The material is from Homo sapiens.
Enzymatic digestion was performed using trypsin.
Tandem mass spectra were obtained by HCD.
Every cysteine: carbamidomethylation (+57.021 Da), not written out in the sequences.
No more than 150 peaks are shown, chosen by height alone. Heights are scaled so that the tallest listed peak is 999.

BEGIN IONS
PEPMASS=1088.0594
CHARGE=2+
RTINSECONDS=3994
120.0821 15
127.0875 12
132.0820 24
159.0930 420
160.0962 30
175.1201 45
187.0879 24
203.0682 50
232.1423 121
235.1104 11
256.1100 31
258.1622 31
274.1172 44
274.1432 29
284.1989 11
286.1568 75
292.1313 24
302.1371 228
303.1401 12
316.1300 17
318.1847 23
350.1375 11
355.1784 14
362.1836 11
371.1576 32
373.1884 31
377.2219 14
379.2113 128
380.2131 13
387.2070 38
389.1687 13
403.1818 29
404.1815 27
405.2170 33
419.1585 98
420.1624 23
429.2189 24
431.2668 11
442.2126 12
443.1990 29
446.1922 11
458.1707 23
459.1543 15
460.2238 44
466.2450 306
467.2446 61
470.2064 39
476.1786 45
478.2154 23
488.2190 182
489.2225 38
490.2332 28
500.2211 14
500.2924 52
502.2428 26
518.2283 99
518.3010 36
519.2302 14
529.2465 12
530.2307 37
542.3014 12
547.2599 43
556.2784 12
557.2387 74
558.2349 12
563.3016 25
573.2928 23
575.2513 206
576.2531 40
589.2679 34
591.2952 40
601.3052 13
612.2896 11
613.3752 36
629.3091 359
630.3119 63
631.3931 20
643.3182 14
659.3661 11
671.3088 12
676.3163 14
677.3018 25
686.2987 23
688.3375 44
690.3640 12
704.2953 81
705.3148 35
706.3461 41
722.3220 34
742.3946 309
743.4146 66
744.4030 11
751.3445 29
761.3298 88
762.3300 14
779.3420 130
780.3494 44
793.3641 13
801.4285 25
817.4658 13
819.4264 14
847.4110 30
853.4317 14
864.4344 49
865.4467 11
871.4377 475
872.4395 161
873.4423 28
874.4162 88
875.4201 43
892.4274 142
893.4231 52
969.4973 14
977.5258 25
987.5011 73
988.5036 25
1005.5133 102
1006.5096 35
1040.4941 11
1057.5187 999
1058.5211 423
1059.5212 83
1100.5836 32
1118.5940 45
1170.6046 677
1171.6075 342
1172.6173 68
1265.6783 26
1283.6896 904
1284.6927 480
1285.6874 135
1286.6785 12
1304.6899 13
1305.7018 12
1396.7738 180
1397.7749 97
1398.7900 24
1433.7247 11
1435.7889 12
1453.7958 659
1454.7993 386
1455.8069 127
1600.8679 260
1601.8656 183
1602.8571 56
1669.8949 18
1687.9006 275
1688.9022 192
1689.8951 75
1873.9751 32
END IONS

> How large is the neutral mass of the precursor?
Applying (m/z − 1.00728) × 2 yields 2174.104 Da.

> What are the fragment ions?
120.08 -> immonium F; 159.09 -> immonium W; 160.10 -> immonium W isotope; 175.12 -> y1+; 203.07 -> b2+; 232.14 -> y2+; 235.11 -> internal-SF; 258.16 -> internal-VW-CO; 274.14 -> a3+; 284.20 -> internal-GIL; 286.16 -> internal-VW; 292.13 -> internal-SFG; 302.14 -> b3+; 303.14 -> b3+ isotope; 316.13 -> internal-WE; 318.18 -> internal-FGI; 355.18 -> internal-VWS-H2O; 362.18 -> y3-NH3+; 373.19 -> internal-VWS; 379.21 -> y3+; 380.21 -> y3+ isotope; 405.22 -> internal-SFGI; 429.22 -> internal-LWE; 431.27 -> internal-FGIL; 460.22 -> a4+; 466.25 -> y4+; 467.24 -> y4+ isotope; 470.21 -> b4-H2O+; 478.22 -> internal-WSFG; 488.22 -> b4+; 489.22 -> b4+ isotope; 542.30 -> internal-LLWE; 547.26 -> a5+; 557.24 -> b5-H2O+; 575.25 -> b5+; 576.25 -> b5+ isotope; 629.31 -> y5+; 630.31 -> y5+ isotope; 722.32 -> b6+; 742.39 -> y6+; 751.34 -> a7+; 761.33 -> b7-H2O+; 762.33 -> b7-H2O+ isotope; 779.34 -> b7+; 780.35 -> b7+ isotope; 853.43 -> y7-H2O+; 864.43 -> a8+; 871.44 -> y7+; 872.44 -> y7+ isotope; 873.44 -> y7+ 2nd isotope; 874.42 -> b8-H2O+; 875.42 -> b8-H2O+ isotope; 892.43 -> b8+; 893.42 -> b8+ isotope; 987.50 -> b9-H2O+; 988.50 -> b9-H2O+ isotope; 1005.51 -> b9+; 1006.51 -> b9+ isotope; 1040.49 -> y8-NH3+; 1057.52 -> y8+; 1058.52 -> y8+ isotope; 1059.52 -> y8+ 2nd isotope; 1100.58 -> b10-H2O+; 1118.59 -> b10+; 1170.60 -> y9+; 1171.61 -> y9+ isotope; 1172.62 -> y9+ 2nd isotope; 1265.68 -> y10-H2O+; 1283.69 -> y10+; 1284.69 -> y10+ isotope; 1285.69 -> y10+ 2nd isotope; 1304.69 -> b11+; 1305.70 -> b11+ isotope; 1396.77 -> y11+; 1397.77 -> y11+ isotope; 1398.79 -> y11+ 2nd isotope; 1433.72 -> b12+; 1435.79 -> y12-H2O+; 1453.80 -> y12+; 1454.80 -> y12+ isotope; 1455.81 -> y12+ 2nd isotope; 1600.87 -> y13+; 1601.87 -> y13+ isotope; 1602.86 -> y13+ 2nd isotope; 1669.89 -> y14-H2O+; 1687.90 -> y14+; 1688.90 -> y14+ isotope; 1689.90 -> y14+ 2nd isotope; 1873.98 -> y15+

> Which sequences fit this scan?
#1 SDVWSFGILLWEIYSFGR (confidence 99%)

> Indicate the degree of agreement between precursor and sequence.
We calculate m/z 1088.0491, so the error is +9.5 ppm.

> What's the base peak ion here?
Identity of m/z 1057.5187: y8+ - the last 8 residues (WEIYSFGR), charge 1+.